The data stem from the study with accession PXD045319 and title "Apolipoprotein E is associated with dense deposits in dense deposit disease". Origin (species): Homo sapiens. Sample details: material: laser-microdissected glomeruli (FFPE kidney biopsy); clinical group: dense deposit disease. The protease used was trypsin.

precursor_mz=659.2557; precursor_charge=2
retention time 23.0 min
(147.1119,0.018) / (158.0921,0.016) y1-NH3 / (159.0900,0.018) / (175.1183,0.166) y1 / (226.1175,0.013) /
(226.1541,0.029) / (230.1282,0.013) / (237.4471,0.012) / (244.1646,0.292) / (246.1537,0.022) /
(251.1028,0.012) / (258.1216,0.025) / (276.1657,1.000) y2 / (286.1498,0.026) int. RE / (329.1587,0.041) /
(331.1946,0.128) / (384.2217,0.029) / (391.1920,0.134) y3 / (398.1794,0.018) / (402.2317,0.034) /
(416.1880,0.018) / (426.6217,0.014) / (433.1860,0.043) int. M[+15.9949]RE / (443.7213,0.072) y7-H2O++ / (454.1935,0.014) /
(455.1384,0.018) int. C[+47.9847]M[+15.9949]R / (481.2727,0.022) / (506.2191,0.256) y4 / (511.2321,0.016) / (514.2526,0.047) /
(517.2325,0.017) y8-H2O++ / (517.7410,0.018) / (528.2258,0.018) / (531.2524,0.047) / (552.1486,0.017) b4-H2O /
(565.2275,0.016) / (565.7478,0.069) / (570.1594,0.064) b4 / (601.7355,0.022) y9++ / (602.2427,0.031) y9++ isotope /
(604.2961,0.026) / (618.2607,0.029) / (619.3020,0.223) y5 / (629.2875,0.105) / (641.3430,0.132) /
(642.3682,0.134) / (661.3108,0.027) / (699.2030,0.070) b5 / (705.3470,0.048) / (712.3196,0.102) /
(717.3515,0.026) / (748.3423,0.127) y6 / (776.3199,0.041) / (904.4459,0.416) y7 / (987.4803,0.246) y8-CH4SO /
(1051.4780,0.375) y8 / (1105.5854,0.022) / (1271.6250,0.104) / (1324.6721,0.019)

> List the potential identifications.
DC[+47.9847]M[+15.9949]RELDDTR (prob. 90%)